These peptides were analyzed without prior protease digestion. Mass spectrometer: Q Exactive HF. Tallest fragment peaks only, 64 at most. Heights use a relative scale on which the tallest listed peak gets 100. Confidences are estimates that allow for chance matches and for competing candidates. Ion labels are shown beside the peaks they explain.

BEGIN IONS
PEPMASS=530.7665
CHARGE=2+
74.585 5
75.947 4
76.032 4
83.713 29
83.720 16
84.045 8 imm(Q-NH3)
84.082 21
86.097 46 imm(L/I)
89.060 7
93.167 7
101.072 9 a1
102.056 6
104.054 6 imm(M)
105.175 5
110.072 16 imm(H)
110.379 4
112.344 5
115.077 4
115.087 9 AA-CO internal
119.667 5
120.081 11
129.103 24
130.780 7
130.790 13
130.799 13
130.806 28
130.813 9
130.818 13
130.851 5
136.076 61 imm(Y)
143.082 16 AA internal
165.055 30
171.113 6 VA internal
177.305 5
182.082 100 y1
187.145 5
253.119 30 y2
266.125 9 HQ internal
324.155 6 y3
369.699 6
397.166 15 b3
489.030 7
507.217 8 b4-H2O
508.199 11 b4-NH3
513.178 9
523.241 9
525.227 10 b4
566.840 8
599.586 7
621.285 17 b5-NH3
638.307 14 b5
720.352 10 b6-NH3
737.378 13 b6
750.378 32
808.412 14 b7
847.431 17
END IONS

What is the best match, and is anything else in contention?
QMHQLVAAY, 0.99